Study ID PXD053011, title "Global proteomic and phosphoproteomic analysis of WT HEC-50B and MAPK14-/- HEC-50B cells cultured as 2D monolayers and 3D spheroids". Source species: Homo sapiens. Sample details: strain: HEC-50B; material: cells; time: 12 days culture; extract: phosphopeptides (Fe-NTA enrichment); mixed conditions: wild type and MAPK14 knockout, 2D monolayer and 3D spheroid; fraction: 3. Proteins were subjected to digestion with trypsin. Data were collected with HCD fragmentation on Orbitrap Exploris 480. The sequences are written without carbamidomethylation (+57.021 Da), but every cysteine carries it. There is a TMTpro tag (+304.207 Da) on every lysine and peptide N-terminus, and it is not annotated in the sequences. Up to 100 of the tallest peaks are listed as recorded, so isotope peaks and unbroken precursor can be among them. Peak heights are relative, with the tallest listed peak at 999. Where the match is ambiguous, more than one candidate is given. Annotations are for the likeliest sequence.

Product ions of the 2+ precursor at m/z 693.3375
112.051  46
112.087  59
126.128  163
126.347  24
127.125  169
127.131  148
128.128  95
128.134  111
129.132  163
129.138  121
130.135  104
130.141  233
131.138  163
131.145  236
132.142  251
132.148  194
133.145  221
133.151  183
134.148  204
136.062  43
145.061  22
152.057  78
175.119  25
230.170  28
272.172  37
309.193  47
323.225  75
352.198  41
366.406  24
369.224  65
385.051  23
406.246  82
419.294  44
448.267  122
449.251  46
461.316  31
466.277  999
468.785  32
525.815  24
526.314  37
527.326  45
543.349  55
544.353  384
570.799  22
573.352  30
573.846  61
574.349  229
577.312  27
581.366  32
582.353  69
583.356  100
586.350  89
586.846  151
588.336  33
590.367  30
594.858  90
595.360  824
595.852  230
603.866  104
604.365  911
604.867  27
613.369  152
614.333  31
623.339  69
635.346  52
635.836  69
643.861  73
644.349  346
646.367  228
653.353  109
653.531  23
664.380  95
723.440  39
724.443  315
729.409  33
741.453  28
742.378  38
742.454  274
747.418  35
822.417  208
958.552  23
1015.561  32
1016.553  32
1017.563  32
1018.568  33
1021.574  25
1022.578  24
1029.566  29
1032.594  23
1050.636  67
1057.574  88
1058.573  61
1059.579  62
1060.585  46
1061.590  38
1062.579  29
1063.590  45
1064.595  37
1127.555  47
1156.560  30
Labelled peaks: y1+ +R 175.12 | y2+ +P 272.17 | y3+ +P 369.22 | y4+ +P 466.28 | b1+ +R 461.32 | y3-NH3+ 352.20 | y4-H2O+ 448.27 | y4-NH3+ 449.25 | y6-H3PO4+ 646.37 | b2-H3PO4+ 544.35 | b4-H3PO4+ 822.42 | a2+ 614.33 | precursor-H3PO4++ 644.35 | immonium R-NH3 112.09 | reporter ion 126.13 | reporter ion 127.13 | reporter ion 127.13 | reporter ion 128.13 | reporter ion 128.13 | reporter ion 129.13 | reporter ion 129.14 | reporter ion 130.14 | reporter ion 130.14 | reporter ion 131.14 | reporter ion 131.15 | reporter ion 132.14 | reporter ion 132.15 | reporter ion 133.15 | reporter ion 133.15 | reporter ion 134.15
Top hit: RT[Phospho]PT[Phospho]PPPR
ID confidence: near certain, 99%
Mods: phosphorylation on T2 and phosphorylation on T4
Molecular formula: C48[13C]7H95N15[15N]2O20P2
Error: +1.0 ppm
Intensity explained: 47%
Backbone bonds with an ion: 5 of 7
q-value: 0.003
Source protein: Serine/arginine repetitive matrix protein 1 (SRRM1, Q8IYB3)
Position in protein: 571-578
Protein's organism: Homo sapiens